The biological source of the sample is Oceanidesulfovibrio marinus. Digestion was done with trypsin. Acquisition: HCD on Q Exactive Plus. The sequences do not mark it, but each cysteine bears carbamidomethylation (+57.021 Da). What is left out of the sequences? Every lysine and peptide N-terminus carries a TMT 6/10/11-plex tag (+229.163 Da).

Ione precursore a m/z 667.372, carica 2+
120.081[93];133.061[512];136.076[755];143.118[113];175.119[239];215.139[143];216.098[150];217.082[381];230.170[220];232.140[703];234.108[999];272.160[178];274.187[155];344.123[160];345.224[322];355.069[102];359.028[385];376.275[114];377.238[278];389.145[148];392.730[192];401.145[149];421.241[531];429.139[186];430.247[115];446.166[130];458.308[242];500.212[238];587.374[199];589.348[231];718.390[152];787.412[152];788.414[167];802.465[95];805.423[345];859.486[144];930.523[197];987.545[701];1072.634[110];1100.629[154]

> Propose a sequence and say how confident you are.
FPIGGTGAGITN
How sure: 99%

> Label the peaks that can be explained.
[(120.081, "Imm-F"), (133.061, "y1"), (216.098, "y2-H2O"), (217.082, "y2-NH3"), (230.170, "whole tag"), (234.108, "y2"), (272.160, "internal GIT"), (377.238, "b1"), (587.374, "b3"), (802.465, "b6"), (859.486, "b7"), (930.523, "b8"), (987.545, "b9"), (1072.634, "a10"), (1100.629, "b10")]